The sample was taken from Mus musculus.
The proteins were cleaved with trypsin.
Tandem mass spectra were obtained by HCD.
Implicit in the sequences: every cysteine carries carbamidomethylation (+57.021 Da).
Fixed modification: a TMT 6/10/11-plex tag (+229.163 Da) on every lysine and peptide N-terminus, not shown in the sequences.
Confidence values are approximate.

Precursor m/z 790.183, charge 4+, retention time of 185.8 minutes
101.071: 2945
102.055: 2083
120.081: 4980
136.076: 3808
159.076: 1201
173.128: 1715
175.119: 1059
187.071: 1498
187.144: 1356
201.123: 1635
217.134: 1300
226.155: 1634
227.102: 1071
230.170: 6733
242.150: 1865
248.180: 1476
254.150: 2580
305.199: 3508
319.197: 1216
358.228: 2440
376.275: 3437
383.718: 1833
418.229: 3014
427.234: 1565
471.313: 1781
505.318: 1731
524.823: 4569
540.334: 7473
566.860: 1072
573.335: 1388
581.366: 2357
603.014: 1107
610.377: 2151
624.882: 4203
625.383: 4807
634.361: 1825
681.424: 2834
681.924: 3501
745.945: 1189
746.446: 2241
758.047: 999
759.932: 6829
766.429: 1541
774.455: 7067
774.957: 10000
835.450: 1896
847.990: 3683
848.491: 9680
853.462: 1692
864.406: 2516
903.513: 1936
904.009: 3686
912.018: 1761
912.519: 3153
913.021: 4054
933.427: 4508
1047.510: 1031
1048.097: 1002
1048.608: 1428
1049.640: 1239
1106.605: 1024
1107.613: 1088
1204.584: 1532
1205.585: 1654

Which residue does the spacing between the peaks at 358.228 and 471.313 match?
Gap of 113.085 observed, consistent with residue mass 113.084 for leucine or isoleucine (L/I).

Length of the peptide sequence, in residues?
Peptide length = 22 residues.

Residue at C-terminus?
That is lysine (K).

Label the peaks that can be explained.
376.275 (y1 +K); 505.318 (y2 +E); 634.361 (y3 +E); 524.823 (y5^2+ +GK); 581.366 (y6^2+ +L); 624.882 (y7^2+ +S); 681.424 (y8^2+ +L); 745.945 (y9^2+ +E); 774.455 (y10^2+ +G); 847.990 (y11^2+ +F); 912.018 (y12^2+ +Q); 358.228 (b1 +Q); 471.313 (b2 +L); 864.406 (b5 +S(+79.97)PE); 903.513 (y12-NH3^2+); 540.334 (b3-H3PO4); 766.429 (b5-H3PO4); 853.462 (b6-H3PO4); 933.427 (b6-H2O); 1204.584 (b9-H2O); 101.071 (immonium Q); 102.055 (immonium E); 120.081 (immonium F); 230.170 (whole tag); 625.383 (y7^2+ 13C); 681.924 (y8^2+ 13C); 774.957 (y10^2+ 13C); 904.009 (y12-NH3^2+ 13C); 912.519 (y12^2+ 13C); 913.021 (y12^2+ 13C2); 1205.585 (b9-H2O 13C)

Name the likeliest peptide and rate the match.
QLS(+79.97)PESLGTLQFGELSLGKEEK
Assignment confidence: 0.99

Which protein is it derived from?
Microtubule-associated protein 1A (Map1a, Q9QYR6), residues 1203 to 1224.